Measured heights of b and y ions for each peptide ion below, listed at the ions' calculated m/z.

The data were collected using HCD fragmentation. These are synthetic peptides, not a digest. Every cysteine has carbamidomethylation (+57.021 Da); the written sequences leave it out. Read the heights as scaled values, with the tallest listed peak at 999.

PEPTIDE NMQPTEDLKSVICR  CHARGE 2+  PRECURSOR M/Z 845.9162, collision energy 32
pk 175.119 50 = y1
pk 246.091 150 = b2
pk 374.149 170 = b3
pk 448.234 50 = y3
pk 547.302 40 = y4
pk 610.819 40 = y10^2
pk 634.334 150 = y5
pk 659.345 330 = y11^2
pk 762.429 90 = y6
pk 875.513 120 = y7
pk 990.540 70 = y8
pk 1057.498 20 = b9
pk 1119.583 40 = y9
pk 1220.630 90 = y10
pk 1317.683 999 = y11
pk 1445.742 30 = y12

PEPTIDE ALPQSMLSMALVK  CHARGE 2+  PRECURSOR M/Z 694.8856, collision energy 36
pk 147.113 373 = y1
pk 185.128 131 = b2
pk 246.181 303 = y2
pk 282.181 10 = b3
pk 359.265 192 = y3
pk 430.302 202 = y4
pk 554.299 20 = y10^2
pk 561.343 141 = y5
pk 602.825 313 = y11^2
pk 648.375 434 = y6
pk 761.459 353 = y7
pk 892.499 262 = y8
pk 959.469 71 = b9
pk 979.531 999 = y9
pk 1107.590 272 = y10
pk 1204.643 151 = y11

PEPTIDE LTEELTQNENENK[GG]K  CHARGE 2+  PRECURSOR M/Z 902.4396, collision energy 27
pk 147.113 80 = y1
pk 215.139 140 = b2
pk 344.182 100 = b3
pk 389.251 110 = y2
pk 473.224 430 = b4
pk 503.294 250 = y3
pk 586.308 160 = b5
pk 666.331 100 = y10^2
pk 746.379 130 = y5
pk 795.374 170 = y12^2
pk 845.898 130 = y13^2
pk 875.422 270 = y6
pk 989.465 460 = y7
pk 1058.500 90 = b9
pk 1117.523 509 = y8
pk 1218.571 999 = y9
pk 1331.655 360 = y10
pk 1460.698 120 = y11

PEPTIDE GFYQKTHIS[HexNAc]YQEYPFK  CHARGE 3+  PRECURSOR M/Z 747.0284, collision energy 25
pk 147.113 210 = y1
pk 368.160 220 = b3
pk 391.234 999 = y3
pk 431.714 589 = b7^2
pk 488.256 579 = b8^2
pk 496.219 230 = b4
pk 554.297 729 = y4
pk 683.340 120 = y5
pk 725.362 330 = b6
pk 811.398 250 = y6
pk 862.421 480 = b7
pk 872.433 250 = y12^2
pk 936.462 230 = y13^2
pk 974.462 430 = y7
pk 975.505 579 = b8
pk 1017.994 969 = y14^2
pk 1264.573 70 = y8

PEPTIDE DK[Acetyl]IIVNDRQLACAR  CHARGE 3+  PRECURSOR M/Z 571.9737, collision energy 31
pk 175.119 20 = y1
pk 286.140 260 = b2
pk 399.224 80 = b3
pk 437.737 80 = y7^2
pk 477.224 10 = y4
pk 495.251 20 = y8^2
pk 552.272 80 = y9^2
pk 601.807 290 = y10^2
pk 658.349 899 = y11^2
pk 714.891 999 = y12^2

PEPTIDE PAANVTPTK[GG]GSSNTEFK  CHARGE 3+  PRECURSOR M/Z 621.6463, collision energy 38
pk 147.113 310 = y1
pk 169.097 500 = b2
pk 240.134 420 = b3
pk 294.181 500 = y2
pk 354.177 749 = b4
pk 423.224 170 = y3
pk 453.246 430 = b5
pk 524.271 130 = y4
pk 554.293 290 = b6
pk 606.796 40 = y10^2
pk 638.314 120 = y5
pk 655.323 200 = y11^2
pk 725.346 190 = y6
pk 812.378 210 = y7
pk 869.400 999 = y8
pk 1111.538 150 = y9
pk 1212.585 110 = y10
pk 1309.638 210 = y11

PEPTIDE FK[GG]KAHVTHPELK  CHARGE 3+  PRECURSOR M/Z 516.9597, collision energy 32
pk 147.113 949 = y1
pk 260.197 739 = y2
pk 312.179 80 = y5^2
pk 363.706 400 = b5^2
pk 390.214 140 = b2
pk 413.240 180 = b6^2
pk 480.767 110 = y8^2
pk 486.292 999 = y4
pk 516.285 120 = y9^2
pk 532.293 480 = b8^2
pk 580.333 579 = y10^2
pk 580.820 280 = b9^2
pk 623.351 250 = y5
pk 645.341 819 = b10^2
pk 701.883 410 = b11^2
pk 724.399 599 = y6
pk 726.405 210 = b5
pk 823.467 270 = y7
pk 926.521 110 = b7
pk 1031.563 180 = y9
pk 1063.580 170 = b8

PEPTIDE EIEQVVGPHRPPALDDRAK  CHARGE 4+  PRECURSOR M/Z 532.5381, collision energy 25
pk 147.113 10 = y1
pk 243.134 60 = b2
pk 245.143 90 = y4^2
pk 374.251 10 = y3
pk 425.902 30 = y11^3
pk 458.253 90 = y12^3
pk 477.260 639 = y13^3
pk 489.278 30 = y4
pk 491.769 30 = y9^2
pk 495.256 30 = b9^2
pk 510.283 829 = y14^3
pk 543.306 759 = y15^3
pk 546.958 20 = b15^3
pk 569.820 30 = y10^2
pk 585.992 559 = y16^3
pk 604.305 10 = y5
pk 629.006 999 = y17^3
pk 638.349 20 = y11^2
pk 666.701 30 = y18^3
pk 686.876 90 = y12^2
pk 715.387 250 = y13^2
pk 764.921 120 = y14^2
pk 814.455 50 = y15^2

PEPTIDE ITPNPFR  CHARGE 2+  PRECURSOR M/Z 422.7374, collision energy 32
pk 175.119 130 = y1
pk 215.139 160 = b2
pk 315.672 250 = y5^2
pk 322.187 20 = y2
pk 366.195 20 = y6^2
pk 419.240 619 = y3
pk 533.283 260 = y4
pk 630.336 999 = y5
pk 731.383 60 = y6

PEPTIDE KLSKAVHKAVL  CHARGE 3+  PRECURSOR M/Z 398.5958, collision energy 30
pk 132.102 999 = y1
pk 231.170 127 = y2
pk 242.186 73 = b2
pk 284.184 182 = y5^2
pk 329.218 73 = b3
pk 369.237 73 = y7^2
pk 382.742 182 = b7^2
pk 430.302 218 = y4
pk 433.285 145 = y8^2
pk 446.790 182 = b8^2
pk 476.801 690 = y9^2
pk 482.309 563 = b9^2
pk 531.843 291 = b10^2
pk 533.343 545 = y10^2
pk 567.361 382 = y5
pk 666.430 127 = y6
pk 737.467 200 = y7
pk 764.478 218 = b7

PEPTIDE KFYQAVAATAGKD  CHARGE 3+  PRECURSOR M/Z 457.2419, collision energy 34
pk 134.045 113 = y1
pk 246.127 82 = y5^2
pk 262.140 319 = y2
pk 276.171 51 = b2
pk 281.645 10 = y6^2
pk 284.150 206 = b4^2
pk 319.161 577 = y3
pk 319.668 82 = b5^2
pk 369.203 31 = b6^2
pk 390.198 525 = y4
pk 440.240 21 = b8^2
pk 491.246 515 = y5
pk 562.283 330 = y6
pk 567.293 319 = b4
pk 621.312 330 = y12^2
pk 633.320 577 = y7
pk 638.330 999 = b5
pk 732.389 41 = y8
pk 737.398 278 = b6
pk 808.435 154 = b7
pk 879.472 31 = b8

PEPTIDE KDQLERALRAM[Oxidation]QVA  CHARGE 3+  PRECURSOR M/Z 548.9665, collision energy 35
pk 189.123 170 = y2
pk 244.129 106 = b2
pk 385.711 42 = b6^2
pk 438.242 42 = y8^2
pk 477.772 42 = b8^2
pk 485.272 21 = b4
pk 516.293 170 = y9^2
pk 555.823 42 = b9^2
pk 580.814 42 = y10^2
pk 637.356 106 = y11^2
pk 664.859 234 = b11^2
pk 701.385 446 = y12^2
pk 728.888 319 = b12^2
pk 758.899 999 = y13^2
pk 770.416 21 = b6
pk 778.422 42 = b13^2

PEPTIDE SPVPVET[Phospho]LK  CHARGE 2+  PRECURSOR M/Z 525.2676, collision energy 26
pk 147.113 20 = y1
pk 185.092 270 = b2
pk 260.197 20 = y2
pk 284.160 330 = b3
pk 383.691 150 = y6^2
pk 433.225 60 = y7^2
pk 481.752 40 = y8^2
pk 570.253 10 = y4
pk 766.375 999 = y6
pk 865.443 100 = y7

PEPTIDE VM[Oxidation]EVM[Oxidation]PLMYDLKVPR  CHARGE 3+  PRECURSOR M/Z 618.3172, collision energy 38
pk 175.119 220 = y1
pk 247.111 440 = b2
pk 250.171 20 = y4^2
pk 272.172 649 = y2
pk 306.713 130 = y5^2
pk 364.227 50 = y6^2
pk 371.240 490 = y3
pk 376.154 669 = b3
pk 445.758 70 = y7^2
pk 475.222 200 = b4
pk 499.335 500 = y4
pk 511.279 70 = y8^2
pk 567.821 60 = y9^2
pk 612.419 999 = y5
pk 616.347 290 = y10^2
pk 622.258 240 = b5
pk 689.865 30 = y11^2
pk 727.446 549 = y6
pk 832.394 20 = b7
pk 890.509 909 = y7
pk 1021.550 909 = y8
pk 1134.634 200 = y9
pk 1231.687 719 = y10